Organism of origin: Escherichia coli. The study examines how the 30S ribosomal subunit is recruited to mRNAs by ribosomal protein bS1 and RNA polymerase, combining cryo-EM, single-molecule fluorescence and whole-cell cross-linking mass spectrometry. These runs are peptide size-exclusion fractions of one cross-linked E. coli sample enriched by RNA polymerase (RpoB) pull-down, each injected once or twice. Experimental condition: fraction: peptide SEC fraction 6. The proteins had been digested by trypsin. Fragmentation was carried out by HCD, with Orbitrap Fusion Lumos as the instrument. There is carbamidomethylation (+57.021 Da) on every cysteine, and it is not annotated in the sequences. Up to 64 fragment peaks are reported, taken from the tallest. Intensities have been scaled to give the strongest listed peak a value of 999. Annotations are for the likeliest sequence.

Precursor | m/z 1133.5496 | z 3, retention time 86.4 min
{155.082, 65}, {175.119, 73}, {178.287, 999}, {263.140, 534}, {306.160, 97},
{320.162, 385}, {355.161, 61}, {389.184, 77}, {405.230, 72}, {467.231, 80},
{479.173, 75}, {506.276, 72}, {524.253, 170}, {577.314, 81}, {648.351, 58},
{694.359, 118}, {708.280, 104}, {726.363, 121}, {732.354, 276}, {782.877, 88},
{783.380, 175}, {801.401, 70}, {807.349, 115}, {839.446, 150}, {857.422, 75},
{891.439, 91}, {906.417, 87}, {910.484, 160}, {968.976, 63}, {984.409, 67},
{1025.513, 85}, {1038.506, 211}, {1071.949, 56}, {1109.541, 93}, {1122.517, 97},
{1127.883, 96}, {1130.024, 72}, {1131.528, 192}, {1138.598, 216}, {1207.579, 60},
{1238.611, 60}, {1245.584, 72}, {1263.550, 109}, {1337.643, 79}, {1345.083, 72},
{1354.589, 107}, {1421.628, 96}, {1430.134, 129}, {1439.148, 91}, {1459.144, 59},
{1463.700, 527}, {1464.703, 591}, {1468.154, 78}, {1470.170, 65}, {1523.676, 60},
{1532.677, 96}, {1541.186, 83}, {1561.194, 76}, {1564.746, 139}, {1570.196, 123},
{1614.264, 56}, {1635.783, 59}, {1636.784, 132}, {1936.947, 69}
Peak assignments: y1 +R at 175.119 | y2 +M at 306.160 | y3 +V at 405.230 | y4 +T at 506.276 | y5 +A at 577.314 | y6 +A at 648.351 | y8 +EN at 891.439 | y9 +F at 1038.506 | y10 +A at 1109.541 | y13 +PEQ at 1463.700 | y13 2+ at 732.354 | y14 +T at 1564.746 | y14 2+ at 782.877 | y15 +A at 1635.783 | b7 at 726.363 | b8 +L at 839.446 | b9 +A at 910.484 | b10 +D at 1025.513 | b11 +L at 1138.598 | y20-NH3 2+ at 1122.517 | precursor-NH3 3+ at 1127.883 | internal PEQ at 355.161 | y13 isotope at 1464.703
Best hit: GAPNCLLLADLPFM[Oxidation]AYATPEQAFENAATVMR
Est. probability: 0.99
Runners-up: nothing close
PTMs: oxidation on M14 | Error: +3.7 ppm | Matched intensity: 40% | Bonds covered: 17 of 30 | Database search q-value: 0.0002 | Protein: 3-methyl-2-oxobutanoate hydroxymethyltransferase (panB, Q8X929) | Species: Escherichia coli | Precursor neutral mass: 3397.627 Da | Residues whose order the peaks leave open: G1-L7, P12-Y16, P19-Q21, E24-N25